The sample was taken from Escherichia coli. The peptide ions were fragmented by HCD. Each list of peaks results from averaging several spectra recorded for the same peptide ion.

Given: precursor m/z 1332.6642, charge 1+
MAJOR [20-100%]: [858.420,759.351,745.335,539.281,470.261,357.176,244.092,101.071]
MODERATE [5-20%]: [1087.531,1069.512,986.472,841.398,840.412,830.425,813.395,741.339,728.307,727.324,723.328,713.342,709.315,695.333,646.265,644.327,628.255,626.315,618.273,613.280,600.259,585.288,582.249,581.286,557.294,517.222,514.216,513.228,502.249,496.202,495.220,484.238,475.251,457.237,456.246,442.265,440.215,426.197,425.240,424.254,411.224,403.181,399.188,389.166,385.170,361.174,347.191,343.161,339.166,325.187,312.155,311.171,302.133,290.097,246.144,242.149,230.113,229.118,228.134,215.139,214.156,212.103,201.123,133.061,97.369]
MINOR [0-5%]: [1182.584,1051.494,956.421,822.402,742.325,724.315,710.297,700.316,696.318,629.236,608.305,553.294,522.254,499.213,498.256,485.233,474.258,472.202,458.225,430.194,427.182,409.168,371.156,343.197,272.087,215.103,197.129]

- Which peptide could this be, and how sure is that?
  IDQLSSDVQTLN
Confidence: 99%
Also possible: nothing close

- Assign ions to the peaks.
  [(101.071, "Q immonium"), (133.061, "y(1)"), (201.123, "a(2)"), (228.134, "y(2)-H2O"), (229.118, "b(2)"), (246.144, "y(2)"), (272.087, "internal-SSD-H2O"), (290.097, "internal-SSD"), (302.133, "internal-SDV"), (325.187, "internal-QTL-H2O"), (343.161, "internal-DVQ"), (343.197, "internal-QTL"), (347.191, "y(3)"), (357.176, "b(3)"), (389.166, "internal-SSDV"), (403.181, "internal-LSSD"), (430.194, "internal-SDVQ"), (442.265, "a(4)"), (457.237, "y(4)-H2O"), (470.261, "b(4)"), (475.251, "y(4)"), (557.294, "b(5)"), (626.315, "b(6)-H2O"), (644.327, "b(6)"), (741.339, "b(7)-H2O"), (742.325, "b(7)-NH3"), (759.351, "b(7)"), (830.425, "a(8)"), (840.412, "b(8)-H2O"), (841.398, "b(8)-NH3"), (858.420, "b(8)"), (986.472, "b(9)"), (1069.512, "b(10)-H2O"), (1087.531, "b(10)")]